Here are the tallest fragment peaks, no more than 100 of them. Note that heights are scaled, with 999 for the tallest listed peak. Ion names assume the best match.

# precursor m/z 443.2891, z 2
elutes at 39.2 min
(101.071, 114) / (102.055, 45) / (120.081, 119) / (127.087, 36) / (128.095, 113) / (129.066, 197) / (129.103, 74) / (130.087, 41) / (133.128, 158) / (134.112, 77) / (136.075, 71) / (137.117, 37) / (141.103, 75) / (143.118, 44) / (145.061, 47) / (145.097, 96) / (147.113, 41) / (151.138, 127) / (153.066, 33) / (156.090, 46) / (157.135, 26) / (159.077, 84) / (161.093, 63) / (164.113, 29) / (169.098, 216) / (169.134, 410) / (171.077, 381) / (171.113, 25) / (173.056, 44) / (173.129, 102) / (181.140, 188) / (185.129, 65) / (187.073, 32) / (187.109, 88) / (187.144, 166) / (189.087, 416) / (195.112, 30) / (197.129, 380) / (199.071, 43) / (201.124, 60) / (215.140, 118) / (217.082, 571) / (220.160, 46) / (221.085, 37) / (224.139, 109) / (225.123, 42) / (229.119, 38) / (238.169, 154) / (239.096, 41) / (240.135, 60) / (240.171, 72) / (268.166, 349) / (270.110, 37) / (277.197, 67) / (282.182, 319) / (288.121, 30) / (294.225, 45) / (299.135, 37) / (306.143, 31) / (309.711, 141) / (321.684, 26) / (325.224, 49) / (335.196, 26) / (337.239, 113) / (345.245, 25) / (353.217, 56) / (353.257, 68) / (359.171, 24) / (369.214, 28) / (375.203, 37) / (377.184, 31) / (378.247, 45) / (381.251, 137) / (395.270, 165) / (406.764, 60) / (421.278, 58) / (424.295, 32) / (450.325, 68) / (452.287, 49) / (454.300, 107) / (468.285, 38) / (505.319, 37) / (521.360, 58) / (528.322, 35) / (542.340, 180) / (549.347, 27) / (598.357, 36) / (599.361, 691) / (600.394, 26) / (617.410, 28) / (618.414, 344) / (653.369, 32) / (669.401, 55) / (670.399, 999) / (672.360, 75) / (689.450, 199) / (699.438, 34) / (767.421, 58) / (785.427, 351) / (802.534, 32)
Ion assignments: no assignments
Best hit: no peptide assigned

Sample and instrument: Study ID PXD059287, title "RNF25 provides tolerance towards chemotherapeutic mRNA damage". Taxon: Homo sapiens. The sample: strain: HAP1; material: cells; dose: 5 µM; time: 4 hours; extract: diGly (ubiquitin remnant) peptide enrichment. Proteolytic enzyme: trypsin. Data were collected with HCD fragmentation on Q Exactive Plus.